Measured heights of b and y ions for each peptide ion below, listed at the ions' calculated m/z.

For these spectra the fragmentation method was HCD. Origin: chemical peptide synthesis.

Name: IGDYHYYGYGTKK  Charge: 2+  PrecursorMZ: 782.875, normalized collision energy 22
BEGIN PEAKS
147.113 [19] "y1"
275.208 [9] "y2"
286.140 [14] "b3"
433.277 [12] "y4"
449.203 [6] "b4"
558.777 [14] "y9^2"
586.262 [35] "b5"
596.340 [5] "y5"
640.309 [100] "y10^2"
653.362 [22] "y6"
697.822 [28] "y11^2"
709.822 [19] "b12^2"
726.333 [40] "y12^2"
749.325 [29] "b6"
816.425 [36] "y7"
912.389 [19] "b7"
969.410 [7] "b8"
979.488 [48] "y8"
1116.547 [25] "y9"
1132.473 [13] "b9"
1189.495 [6] "b10"
1290.543 [14] "b11"
1418.638 [19] "b12"
END PEAKS

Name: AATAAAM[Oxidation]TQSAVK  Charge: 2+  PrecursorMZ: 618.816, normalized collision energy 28
BEGIN PEAKS
143.081 [22] "b2"
147.113 [44] "y1"
244.129 [45] "b3"
246.181 [10] "y2"
315.166 [25] "b4"
386.203 [18] "b5"
404.250 [9] "y4"
461.737 [20] "y9^2"
497.255 [16] "y10^2"
547.779 [50] "y11^2"
604.276 [20] "b7"
633.357 [21] "y6"
780.392 [43] "y7"
851.429 [100] "y8"
922.466 [73] "y9"
993.503 [26] "y10"
1094.551 [11] "y11"
END PEAKS

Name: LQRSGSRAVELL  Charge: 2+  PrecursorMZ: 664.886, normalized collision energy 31
BEGIN PEAKS
132.102 [8] "y1"
242.150 [19] "b2"
245.186 [12] "y2"
398.251 [10] "b3"
542.797 [57] "b10^2"
599.339 [15] "b11^2"
608.344 [100] "y11^2"
931.521 [23] "y9"
END PEAKS

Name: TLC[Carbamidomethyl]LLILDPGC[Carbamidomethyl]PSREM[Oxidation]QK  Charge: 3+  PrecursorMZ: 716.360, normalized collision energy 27
BEGIN PEAKS
147.113 [1] "y1"
215.139 [17] "b2"
375.170 [22] "b3"
488.254 [11] "b4"
601.338 [9] "b5"
603.274 [100] "y10^2"
660.787 [18] "y11^2"
714.422 [5] "b6"
717.329 [80] "y12^2"
773.871 [54] "y13^2"
798.915 [5] "b14^2"
830.413 [46] "y14^2"
886.955 [24] "y15^2"
891.435 [5] "y7"
936.954 [1] "b16^2"
966.971 [40] "y16^2"
1205.540 [8] "y10"
END PEAKS

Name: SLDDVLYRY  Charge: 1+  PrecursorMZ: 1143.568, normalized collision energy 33
BEGIN PEAKS
201.123 [7] "b2"
316.150 [4] "b3"
338.182 [10] "y2"
431.177 [31] "b4"
501.246 [8] "y3"
530.246 [24] "b5"
614.330 [8] "y4"
643.330 [10] "b6"
713.398 [100] "y5"
806.393 [3] "b7"
828.425 [79] "y6"
943.452 [4] "y7"
962.494 [18] "b8"
END PEAKS

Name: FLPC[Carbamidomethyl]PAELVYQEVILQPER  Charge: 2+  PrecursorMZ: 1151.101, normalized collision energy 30
BEGIN PEAKS
175.119 [13] "y1"
261.160 [19] "b2"
358.213 [3] "b3"
401.214 [100] "y3"
518.243 [7] "b4"
529.273 [55] "y4"
642.357 [40] "y5"
755.441 [29] "y6"
815.376 [6] "b7"
854.509 [20] "y7"
892.483 [25] "y15^2"
928.460 [6] "b8"
972.498 [6] "y16^2"
983.552 [29] "y8"
1021.025 [72] "y17^2"
1027.528 [6] "b9"
1077.567 [7] "y18^2"
1111.611 [43] "y9"
1274.674 [100] "y10"
1373.742 [50] "y11"
1486.826 [34] "y12"
1615.869 [16] "y13"
1686.906 [7] "y14"
1783.959 [66] "y15"
1943.990 [4] "y16"
END PEAKS

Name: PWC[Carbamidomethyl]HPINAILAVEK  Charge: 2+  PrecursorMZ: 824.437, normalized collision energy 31
BEGIN PEAKS
147.113 [29] "y1"
276.155 [42] "y2"
284.139 [53] "b2"
375.224 [28] "y3"
444.170 [80] "b3"
446.261 [35] "y4"
453.208 [8] "b7^2"
488.727 [63] "b8^2"
534.327 [3] "y10^2"
545.269 [53] "b9^2"
559.345 [28] "y5"
581.229 [41] "b4"
601.811 [29] "b10^2"
637.329 [19] "b11^2"
672.429 [6] "y6"
678.282 [2] "b5"
682.871 [20] "y12^2"
743.466 [5] "y7"
775.911 [12] "y13^2"
791.366 [10] "b6"
857.509 [10] "y8"
905.409 [8] "b7"
970.593 [6] "y9"
976.446 [29] "b8"
1067.646 [100] "y10"
1089.530 [35] "b9"
1202.614 [16] "b10"
1204.705 [27] "y11"
1273.651 [24] "b11"
1364.735 [10] "y12"
1372.719 [14] "b12"
END PEAKS

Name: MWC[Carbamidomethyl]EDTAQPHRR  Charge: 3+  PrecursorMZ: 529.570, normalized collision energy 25
BEGIN PEAKS
175.119 [2] "y1"
283.169 [1] "y4^2"
318.127 [11] "b2"
433.241 [7] "y7^2"
478.158 [2] "b3"
490.755 [5] "y8^2"
555.276 [14] "y9^2"
565.332 [1] "y4"
635.291 [100] "y10^2"
706.795 [1] "b11^2"
722.227 [1] "b5"
728.331 [37] "y11^2"
END PEAKS